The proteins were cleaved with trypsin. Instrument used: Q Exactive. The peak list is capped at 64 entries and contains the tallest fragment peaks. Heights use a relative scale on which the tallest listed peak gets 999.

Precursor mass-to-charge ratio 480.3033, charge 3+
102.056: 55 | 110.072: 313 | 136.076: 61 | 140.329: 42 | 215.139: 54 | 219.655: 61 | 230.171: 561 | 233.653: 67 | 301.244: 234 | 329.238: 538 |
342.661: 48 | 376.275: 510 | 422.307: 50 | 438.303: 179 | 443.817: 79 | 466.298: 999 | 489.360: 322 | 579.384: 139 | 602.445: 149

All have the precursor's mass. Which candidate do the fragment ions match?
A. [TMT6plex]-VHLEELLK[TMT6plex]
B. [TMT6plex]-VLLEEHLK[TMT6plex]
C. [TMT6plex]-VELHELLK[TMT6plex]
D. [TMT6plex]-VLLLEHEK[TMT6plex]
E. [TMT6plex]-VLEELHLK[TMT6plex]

Select A ([TMT6plex]-VHLEELLK[TMT6plex]). Matched b and y ions stand at 7 for A, 3 for B, 4 for C, 2 for D and 3 for E.

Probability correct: 0.99
Fragment assignments: 376.275 is y1, 489.360 is y2, 602.445 is y3, 329.238 is b1, 466.298 is b2, 233.653 is b2 2+, 579.384 is b3, 301.244 is a1, 438.303 is a2, 102.056 is imm(E), 110.072 is imm(H), 230.171 is tag ion